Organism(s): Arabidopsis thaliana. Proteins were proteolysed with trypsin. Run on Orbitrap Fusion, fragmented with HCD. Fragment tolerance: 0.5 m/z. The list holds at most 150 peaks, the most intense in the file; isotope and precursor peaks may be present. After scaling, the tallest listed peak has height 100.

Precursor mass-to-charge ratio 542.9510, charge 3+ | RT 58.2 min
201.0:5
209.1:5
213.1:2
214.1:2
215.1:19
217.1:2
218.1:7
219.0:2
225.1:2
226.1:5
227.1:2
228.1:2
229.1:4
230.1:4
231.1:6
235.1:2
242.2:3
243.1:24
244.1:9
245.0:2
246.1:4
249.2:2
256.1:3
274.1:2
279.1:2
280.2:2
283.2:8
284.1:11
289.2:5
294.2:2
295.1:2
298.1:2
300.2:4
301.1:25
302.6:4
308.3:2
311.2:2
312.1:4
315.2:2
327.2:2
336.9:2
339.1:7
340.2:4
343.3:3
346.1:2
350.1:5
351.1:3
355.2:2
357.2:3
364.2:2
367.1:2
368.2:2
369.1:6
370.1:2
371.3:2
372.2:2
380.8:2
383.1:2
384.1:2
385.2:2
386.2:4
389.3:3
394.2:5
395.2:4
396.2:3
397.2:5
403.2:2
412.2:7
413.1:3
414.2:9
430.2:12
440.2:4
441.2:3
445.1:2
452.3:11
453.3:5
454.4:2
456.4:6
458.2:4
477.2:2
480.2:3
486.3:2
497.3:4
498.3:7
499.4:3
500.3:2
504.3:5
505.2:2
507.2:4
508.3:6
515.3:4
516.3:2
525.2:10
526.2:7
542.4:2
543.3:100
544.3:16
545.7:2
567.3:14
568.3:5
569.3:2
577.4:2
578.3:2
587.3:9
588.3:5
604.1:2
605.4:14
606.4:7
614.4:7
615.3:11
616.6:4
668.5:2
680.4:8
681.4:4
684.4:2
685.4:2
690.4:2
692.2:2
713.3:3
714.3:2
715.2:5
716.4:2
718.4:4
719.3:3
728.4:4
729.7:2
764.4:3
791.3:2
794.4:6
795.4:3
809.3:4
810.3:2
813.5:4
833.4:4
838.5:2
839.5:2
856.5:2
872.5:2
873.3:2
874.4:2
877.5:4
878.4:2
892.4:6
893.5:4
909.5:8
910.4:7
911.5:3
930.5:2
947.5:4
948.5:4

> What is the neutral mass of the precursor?
Subtract 1.00728 from the m/z and multiply the result by 3: 1625.831 Da.

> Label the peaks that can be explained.
mz,ion
218.1,y2 +AK
289.2,y3 +A
452.3,y4 +Y
567.3,y5 +D
680.4,y6 +L
794.4,y7 +N
909.5,y8 +D
242.2,b2 +KL
389.3,b3 +F
504.3,b4 +D
605.4,b5 +T
718.4,b6 +I
833.4,b7 +D
947.5,b8 +N
371.3,b3-H2O
486.3,b4-H2O
587.3,b5-H2O
505.2,b4 13C
568.3,y5 13C
606.4,b5 13C
681.4,y6 13C
795.4,y7 13C

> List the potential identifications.
KLFDTIDNLDYAAK
Match confidence: 99%
Other possibilities: none

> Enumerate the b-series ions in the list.
b2, b3, b4, b5, b6, b7 and b8.

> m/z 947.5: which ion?
Peak m/z 947.5 -> b8: the first 8 residues (KLFDTIDN), charge 1+.

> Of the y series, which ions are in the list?
y2, y3, y4, y5, y6, y7 and y8.